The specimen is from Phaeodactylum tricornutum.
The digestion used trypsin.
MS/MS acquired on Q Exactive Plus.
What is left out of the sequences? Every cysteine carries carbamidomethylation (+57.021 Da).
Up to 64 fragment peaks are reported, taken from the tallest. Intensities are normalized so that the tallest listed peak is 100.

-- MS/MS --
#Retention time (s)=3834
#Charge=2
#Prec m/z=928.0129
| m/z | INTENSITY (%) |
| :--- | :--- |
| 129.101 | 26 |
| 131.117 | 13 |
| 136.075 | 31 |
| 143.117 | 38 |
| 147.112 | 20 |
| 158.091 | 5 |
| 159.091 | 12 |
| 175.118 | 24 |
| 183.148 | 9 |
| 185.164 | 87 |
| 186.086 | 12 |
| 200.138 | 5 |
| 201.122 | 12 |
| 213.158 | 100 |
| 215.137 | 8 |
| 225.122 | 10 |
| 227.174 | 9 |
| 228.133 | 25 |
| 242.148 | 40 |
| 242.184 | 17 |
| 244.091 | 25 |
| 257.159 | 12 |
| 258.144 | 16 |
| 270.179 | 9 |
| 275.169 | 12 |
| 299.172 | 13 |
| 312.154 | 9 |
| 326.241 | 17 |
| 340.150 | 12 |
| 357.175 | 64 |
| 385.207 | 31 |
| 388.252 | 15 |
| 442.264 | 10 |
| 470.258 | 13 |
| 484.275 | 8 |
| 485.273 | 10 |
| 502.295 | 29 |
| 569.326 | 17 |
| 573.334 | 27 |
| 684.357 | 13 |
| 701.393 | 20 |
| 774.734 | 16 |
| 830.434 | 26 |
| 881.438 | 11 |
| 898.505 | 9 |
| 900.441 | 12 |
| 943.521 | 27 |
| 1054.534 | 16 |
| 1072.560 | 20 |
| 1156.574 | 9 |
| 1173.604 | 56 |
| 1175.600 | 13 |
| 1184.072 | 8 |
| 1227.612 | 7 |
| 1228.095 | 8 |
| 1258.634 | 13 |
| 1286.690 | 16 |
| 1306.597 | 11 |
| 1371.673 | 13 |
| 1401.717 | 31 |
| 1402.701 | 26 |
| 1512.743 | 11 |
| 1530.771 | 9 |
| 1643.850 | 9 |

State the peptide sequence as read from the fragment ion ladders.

The 2+ precursor ion, m/z 928.0129, has neutral mass 1854.011 Da.

Series: y; read from: C-terminus; start: water plus a proton (19.018):
y1 147.112: +128.094 = K
y2 275.169: +128.057 = Q
y3 388.252: +113.083 = L/I
y4 502.295: +114.043 = N
y5 573.334: +71.039 = A
y6 701.393: +128.059 = Q
y7 830.434: +129.041 = E
y8 943.521: +113.087 = L/I
y9 1072.560: +129.039 = E
y10 1173.604: +101.044 = T
y11 1286.690: +113.086 = L/I
y12 1401.717: +115.027 = D
What is left from the last y ion to MH+: 453.30 = an open gap

From a start of one proton (1.007), the b ions read from the N-terminal end:
b2 213.158: +212.151 = a gap, perhaps L/I + V
b3 326.241: +113.083 = L/I
b5 569.326: +243.085 = a gap, perhaps D + Q, or E + N, or G + W

Between the cleavages of b 326.241 and y 1401.717, by the precursor mass: 128.07 = Q

Together the steps give [212.151 Da]LQDLTELEQANLQK, with each open stretch written as its mass. I and L are not distinguished.

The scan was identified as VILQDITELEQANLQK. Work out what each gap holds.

212.151: VI, 212.152 by calculation
The whole peptide comes to 1854.010 Da, against 1854.011 measured.

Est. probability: 0.99
Peak identities:
b2: 213.16
a2: 185.16
LQD internal: 357.18
y10: 1173.60
LQ internal: 242.15
y12: 1401.72
y4: 502.30
y8: 943.52
y5: 573.33
y1-H2O: 129.10
y7: 830.43
QD internal: 244.09
NL internal: 228.13
y6: 701.39
y1: 147.11
y9: 1072.56
b3: 326.24
b5: 569.33
y11: 1286.69
y9-H2O: 1054.53
y2-NH3: 258.14
y3: 388.25
y6-NH3: 684.36
ANL internal: 299.17
ILQD internal: 470.26
y2: 275.17
y2-H2O: 257.16
AN internal: 186.09
y13-NH3: 1512.74
y4-NH3: 485.27
y10-NH3: 1156.57
IL internal: 227.17
IT internal: 215.14
NL-CO internal: 200.14
AN-CO internal: 158.09